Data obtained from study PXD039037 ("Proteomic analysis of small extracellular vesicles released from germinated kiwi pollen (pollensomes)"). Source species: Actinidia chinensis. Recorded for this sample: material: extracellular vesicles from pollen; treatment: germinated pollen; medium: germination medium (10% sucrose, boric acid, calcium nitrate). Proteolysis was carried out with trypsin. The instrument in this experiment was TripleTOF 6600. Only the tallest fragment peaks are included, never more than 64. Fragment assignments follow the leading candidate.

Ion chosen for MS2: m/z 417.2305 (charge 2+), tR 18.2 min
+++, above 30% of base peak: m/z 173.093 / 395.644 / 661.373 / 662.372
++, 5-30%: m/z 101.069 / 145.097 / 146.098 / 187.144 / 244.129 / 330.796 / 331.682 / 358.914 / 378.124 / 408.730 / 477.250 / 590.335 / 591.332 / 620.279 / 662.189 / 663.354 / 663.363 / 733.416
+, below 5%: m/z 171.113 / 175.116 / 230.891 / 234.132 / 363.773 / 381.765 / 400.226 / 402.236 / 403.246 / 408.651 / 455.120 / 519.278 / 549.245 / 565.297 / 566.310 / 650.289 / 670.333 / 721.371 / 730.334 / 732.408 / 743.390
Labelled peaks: y4 477.250 | y5 +I 590.335 | y6 +A 661.373 | y7 +A 732.408 | b2 +TA 173.093 | b3 +A 244.129 | a2 145.097 | a2 13C 146.098
ID: TAAIC[+57.0215]VAK
Confidence: very likely
Modified residues: carbamidomethylation on C5